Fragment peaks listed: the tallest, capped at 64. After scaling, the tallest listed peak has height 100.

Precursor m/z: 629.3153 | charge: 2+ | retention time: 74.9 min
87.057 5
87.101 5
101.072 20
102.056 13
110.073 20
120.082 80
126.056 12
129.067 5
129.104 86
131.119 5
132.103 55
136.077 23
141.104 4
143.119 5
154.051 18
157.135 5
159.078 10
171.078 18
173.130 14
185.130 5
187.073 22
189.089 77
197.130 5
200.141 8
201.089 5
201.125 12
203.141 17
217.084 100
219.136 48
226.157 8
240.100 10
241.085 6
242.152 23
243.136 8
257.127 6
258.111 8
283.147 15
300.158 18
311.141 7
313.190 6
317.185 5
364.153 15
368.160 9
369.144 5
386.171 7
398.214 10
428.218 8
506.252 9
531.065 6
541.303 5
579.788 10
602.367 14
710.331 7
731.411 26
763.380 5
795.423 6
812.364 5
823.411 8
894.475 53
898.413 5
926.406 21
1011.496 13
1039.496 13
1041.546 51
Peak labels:
132.103: y1
219.136: y2
602.367: y5
731.411: y6
894.475: y7
1041.546: y8
217.084: b2
364.153: b3
812.364: b6
926.406: b7
1039.496: b8
201.125: y2-H2O
189.089: a2
898.413: a7
1011.496: a8
283.147: int(FY-CO)
311.141: int(FY)
87.057: N immonium
102.056: E immonium
120.082: F immonium
136.077: Y immonium
Candidates, best first: {"SEFYERNLSL": 0.99}
Mass error: +9.8 ppm | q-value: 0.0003 | Taxon: Homo sapiens | Measured neutral mass: 1256.616 Da | Order not fixed by the main ion series: S1-E2

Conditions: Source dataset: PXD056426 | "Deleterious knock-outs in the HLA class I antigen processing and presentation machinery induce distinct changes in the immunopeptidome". The biological source of the sample is Homo sapiens. Sample conditions: strain: HAP1; material: cultured cells; extract: HLA class I immunopeptides (W6/32 immunoprecipitation). No enzymatic digestion preceded the measurement of these peptides. MS2 spectra: HCD, acquired on Q Exactive HF.